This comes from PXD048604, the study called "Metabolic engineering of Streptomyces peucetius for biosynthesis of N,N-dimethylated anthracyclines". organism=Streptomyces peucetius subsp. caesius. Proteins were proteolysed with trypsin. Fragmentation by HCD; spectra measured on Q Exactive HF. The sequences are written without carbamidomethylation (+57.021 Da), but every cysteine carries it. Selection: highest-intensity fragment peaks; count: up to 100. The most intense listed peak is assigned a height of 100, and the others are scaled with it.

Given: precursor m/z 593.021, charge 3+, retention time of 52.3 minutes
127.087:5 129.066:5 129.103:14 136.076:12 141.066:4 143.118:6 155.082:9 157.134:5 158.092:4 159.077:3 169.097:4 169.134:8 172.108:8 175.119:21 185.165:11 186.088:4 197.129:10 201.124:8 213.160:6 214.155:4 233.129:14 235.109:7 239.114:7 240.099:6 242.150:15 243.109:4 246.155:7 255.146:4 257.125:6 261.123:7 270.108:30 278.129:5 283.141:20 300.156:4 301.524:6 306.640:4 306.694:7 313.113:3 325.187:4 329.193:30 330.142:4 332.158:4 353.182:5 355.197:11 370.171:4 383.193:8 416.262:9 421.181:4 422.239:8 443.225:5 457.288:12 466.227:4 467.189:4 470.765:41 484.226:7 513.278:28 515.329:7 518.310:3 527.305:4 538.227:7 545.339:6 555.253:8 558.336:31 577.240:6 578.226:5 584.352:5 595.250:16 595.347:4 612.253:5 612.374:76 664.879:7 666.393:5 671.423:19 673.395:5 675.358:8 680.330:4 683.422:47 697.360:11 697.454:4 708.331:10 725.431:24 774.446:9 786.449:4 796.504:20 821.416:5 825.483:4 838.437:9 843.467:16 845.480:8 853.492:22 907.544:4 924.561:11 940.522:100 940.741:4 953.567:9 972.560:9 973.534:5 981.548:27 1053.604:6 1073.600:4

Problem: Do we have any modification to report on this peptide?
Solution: No, nothing to report.

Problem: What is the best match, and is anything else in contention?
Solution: RLNEVIQQIAPVLQR
Estimated confidence: very strong
Could also be: n/a

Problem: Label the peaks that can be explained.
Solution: 175.119 [y1 +R]; 416.262 [y3 +LQ]; 515.329 [y4 +V]; 306.694 [y5(2+) +P]; 683.422 [y6 +A]; 796.504 [y7 +I]; 924.561 [y8 +Q]; 513.278 [b4]; 725.431 [b6 +VI]; 853.492 [b7 +Q]; 981.548 [b8 +Q]; 158.092 [y1-17]; 666.393 [y6-17]; 907.544 [y8-17]; 127.087 [b2-17(2+)]

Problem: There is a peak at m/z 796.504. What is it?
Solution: m/z 796.504 is y7: the last 7 residues (IAPVLQR), charge 1+.

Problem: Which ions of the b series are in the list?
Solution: b4, b6, b7 and b8.

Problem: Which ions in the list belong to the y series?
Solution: y1, y3, y4, y5, y6, y7 and y8.